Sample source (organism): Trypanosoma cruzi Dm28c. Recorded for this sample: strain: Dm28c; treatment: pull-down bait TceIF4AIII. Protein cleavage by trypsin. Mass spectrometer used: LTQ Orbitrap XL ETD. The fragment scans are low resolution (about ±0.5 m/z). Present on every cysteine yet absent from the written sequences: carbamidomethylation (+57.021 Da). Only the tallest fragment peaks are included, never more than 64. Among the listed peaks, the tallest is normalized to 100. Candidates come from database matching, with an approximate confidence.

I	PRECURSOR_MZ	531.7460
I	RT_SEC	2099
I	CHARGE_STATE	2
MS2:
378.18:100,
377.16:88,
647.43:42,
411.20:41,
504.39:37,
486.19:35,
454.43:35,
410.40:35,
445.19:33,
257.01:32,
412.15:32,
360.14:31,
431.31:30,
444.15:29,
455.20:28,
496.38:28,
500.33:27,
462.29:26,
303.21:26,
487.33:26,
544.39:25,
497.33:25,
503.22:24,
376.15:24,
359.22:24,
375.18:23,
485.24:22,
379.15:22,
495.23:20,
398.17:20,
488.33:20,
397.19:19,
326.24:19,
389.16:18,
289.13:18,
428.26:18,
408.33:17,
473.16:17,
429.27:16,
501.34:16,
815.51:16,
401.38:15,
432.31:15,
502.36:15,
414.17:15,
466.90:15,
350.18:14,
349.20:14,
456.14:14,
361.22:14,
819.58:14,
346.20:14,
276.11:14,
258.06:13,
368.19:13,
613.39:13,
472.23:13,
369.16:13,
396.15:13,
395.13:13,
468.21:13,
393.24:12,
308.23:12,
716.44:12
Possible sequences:
  ADADEVWTR (0.90)
PTMs: none
Monoisotopic mass: 1061.4778 Da
Cleavages seen: 2 of 8
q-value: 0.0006
Assignments:
276.11 y2
462.29 y3